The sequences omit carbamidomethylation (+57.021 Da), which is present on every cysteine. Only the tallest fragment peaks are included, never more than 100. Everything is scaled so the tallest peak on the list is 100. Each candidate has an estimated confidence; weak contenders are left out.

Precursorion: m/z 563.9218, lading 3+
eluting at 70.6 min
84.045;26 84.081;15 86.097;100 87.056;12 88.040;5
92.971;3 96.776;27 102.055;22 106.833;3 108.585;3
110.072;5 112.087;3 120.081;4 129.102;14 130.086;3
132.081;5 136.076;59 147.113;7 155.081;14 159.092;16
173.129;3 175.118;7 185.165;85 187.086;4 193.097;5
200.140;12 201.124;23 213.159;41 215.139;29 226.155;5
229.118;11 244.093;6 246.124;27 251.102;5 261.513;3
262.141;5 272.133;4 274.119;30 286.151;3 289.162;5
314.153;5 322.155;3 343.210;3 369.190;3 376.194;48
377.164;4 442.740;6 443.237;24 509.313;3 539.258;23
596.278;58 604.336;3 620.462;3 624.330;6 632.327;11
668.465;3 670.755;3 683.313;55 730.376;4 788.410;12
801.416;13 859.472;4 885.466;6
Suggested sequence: VISWYDNESGYSNR
Confidence: 0.99
Alternative assignments: none close
Mass error: +0.3 ppm
Matched intensity: 69%
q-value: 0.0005
From protein: Glyceraldehyde-3-phosphate dehydrogenase 1 (gapA, P09124)
Position in protein: 309-322
Species: Bacillus subtilis
Precursor neutral mass: 1688.744 Da
Order not fixed by the main ion series: V1-I2, S3-E8
Fragment annotation: [(86.10, "imm. L/I"), (185.17, "a2"), (136.08, "imm. Y"), (596.28, "y5"), (683.31, "y6"), (376.19, "y3"), (213.16, "b2"), (274.12, "SW internal"), (246.12, "SW-CO internal"), (84.05, "imm. E-H2O"), (539.26, "y4"), (201.12, "IS internal"), (102.06, "imm. E"), (159.09, "imm. W"), (87.06, "imm. N"), (175.12, "y1"), (244.09, "NE internal"), (88.04, "imm. D"), (289.16, "y2"), (251.10, "YS internal"), (272.13, "y2-NH3"), (112.09, "imm. R-NH3"), (173.13, "IS-CO internal")]

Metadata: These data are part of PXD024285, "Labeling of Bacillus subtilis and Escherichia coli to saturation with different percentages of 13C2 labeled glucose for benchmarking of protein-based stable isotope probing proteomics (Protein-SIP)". Organisms in this study: Escherichia coli and Bacillus subtilis subsp. subtilis 6051-HGW. Sample conditions: strain: ATCC 6051; material: cells; medium: Bacillus minimal medium with glucose; treatment: glucose-2-13C labeling; dose: 0% 13C2 glucose (natural abundance). The enzyme used for digestion was trypsin. Instrument and fragmentation method: Q Exactive Plus, HCD.